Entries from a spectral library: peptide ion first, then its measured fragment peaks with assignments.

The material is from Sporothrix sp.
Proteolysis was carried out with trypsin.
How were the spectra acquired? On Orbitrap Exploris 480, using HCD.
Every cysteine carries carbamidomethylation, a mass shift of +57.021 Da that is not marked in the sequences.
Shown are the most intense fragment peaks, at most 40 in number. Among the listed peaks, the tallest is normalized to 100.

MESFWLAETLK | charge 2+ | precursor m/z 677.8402
peak 120.081 100 (F immonium)
peak 129.102 61 (y1-H2O)
peak 130.065 13
peak 130.086 16 (y1-NH3)
peak 136.076 67
peak 147.113 36 (y1)
peak 155.082 25
peak 159.092 43 (W immonium)
peak 169.097 13
peak 173.092 26
peak 173.128 32
peak 175.119 32
peak 183.077 24
peak 183.150 20
peak 185.165 17
peak 186.123 15
peak 188.074 20
peak 201.123 22
peak 207.113 13
peak 211.144 17
peak 215.140 14
peak 219.150 27
peak 226.119 14
peak 229.155 29
peak 233.095 34 (a2)
peak 244.130 15
peak 244.165 65
peak 247.144 19
peak 249.158 16
peak 261.090 30 (b2)
peak 297.119 34
peak 315.129 17
peak 368.193 16
peak 561.327 18 (y5)
peak 674.420 17 (y6)
peak 717.390 17
peak 830.480 15
peak 840.500 15
peak 860.490 21 (y7)
peak 1094.595 20 (y9)
Conf.: secure, 99%